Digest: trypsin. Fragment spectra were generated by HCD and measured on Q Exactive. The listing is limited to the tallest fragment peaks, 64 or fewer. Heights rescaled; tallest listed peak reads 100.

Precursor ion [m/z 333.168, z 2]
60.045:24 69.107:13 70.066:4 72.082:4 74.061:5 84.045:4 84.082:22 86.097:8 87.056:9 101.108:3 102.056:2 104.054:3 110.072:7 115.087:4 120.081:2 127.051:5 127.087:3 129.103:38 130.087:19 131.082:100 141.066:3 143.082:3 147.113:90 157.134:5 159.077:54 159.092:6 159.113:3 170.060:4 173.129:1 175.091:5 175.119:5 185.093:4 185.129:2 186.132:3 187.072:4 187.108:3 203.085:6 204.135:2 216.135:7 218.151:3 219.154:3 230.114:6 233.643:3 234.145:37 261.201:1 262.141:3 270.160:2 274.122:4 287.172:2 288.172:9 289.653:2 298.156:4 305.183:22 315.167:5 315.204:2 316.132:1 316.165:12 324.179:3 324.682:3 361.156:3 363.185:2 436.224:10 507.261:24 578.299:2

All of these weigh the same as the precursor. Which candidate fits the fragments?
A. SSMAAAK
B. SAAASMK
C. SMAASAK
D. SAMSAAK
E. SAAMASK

E fits best.

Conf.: near certain
Peaks accounted for: a1 at 60.045 | immonium K-17 at 84.082 | immonium K at 101.108 | immonium M at 104.054 | int. AA-28 at 115.087 | y1-18 at 129.103 | y1-17 at 130.087 | a2 at 131.082 | b2-18 at 141.066 | int. AA at 143.082 | y1 at 147.113 | b2 at 159.077 | int. AM-28 at 175.091 | int. AM at 203.085 | y2-18 at 216.135 | b3 at 230.114 | y2 at 234.145 | int. AAM at 274.122 | y3-18 at 287.172 | y6(2+) at 289.653 | y3 at 305.183 | b4 at 361.156 | y4 at 436.224 | y5 at 507.261 | y6 at 578.299